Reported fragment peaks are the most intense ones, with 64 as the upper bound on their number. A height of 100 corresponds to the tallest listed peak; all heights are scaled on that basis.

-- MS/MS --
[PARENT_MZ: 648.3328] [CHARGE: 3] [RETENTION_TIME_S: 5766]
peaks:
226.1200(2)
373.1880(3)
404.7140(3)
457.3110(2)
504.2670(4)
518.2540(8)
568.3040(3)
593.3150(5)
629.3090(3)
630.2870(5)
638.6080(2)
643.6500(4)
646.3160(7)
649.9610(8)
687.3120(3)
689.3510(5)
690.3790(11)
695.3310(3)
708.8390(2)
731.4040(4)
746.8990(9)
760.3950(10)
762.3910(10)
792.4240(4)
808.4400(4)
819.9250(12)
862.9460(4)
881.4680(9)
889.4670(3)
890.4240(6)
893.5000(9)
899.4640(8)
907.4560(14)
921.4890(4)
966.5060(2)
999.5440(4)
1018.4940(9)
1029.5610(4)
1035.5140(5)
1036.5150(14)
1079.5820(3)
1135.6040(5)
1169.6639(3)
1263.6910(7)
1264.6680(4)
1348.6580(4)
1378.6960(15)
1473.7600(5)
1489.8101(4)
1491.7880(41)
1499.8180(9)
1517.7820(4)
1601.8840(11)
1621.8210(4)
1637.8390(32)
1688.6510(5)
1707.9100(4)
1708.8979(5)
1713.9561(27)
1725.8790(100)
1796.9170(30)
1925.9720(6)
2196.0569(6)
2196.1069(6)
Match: FASFIDKVQFLEQQN(+0.98)K, probability 60%; or FASFIDKVQFLEQ(+0.98)QNK, probability 20%; or FASFIDKVQFLEQQ(+0.98)NK, probability 15%
Protein match: Keratin, type II cytoskeletal 4 (KRT4, P19013) | Residues: 148-163 | Species: Homo sapiens | Measured neutral mass: 1941.977 Da
Fragment ions (best match): 518.2540 (y(4)), 689.3510 (y(11)^2), 760.3950 (y(6)), 862.9460 (y(14)^2), 889.4670 (y(15)-H2O^2), 890.4240 (y(7)-NH3), 907.4560 (y(7)), 1018.4940 (y(8)-NH3), 1035.5140 (y(8)), 1473.7600 (y(12)-NH3), 1637.8390 (y(13)), 1796.9170 (b(15))

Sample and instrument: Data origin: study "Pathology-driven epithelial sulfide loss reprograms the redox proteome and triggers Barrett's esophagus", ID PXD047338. Species: Homo sapiens. Recorded for this sample: material: esophageal biopsy. Digestion: trypsin. Instrument: timsTOF Pro 2.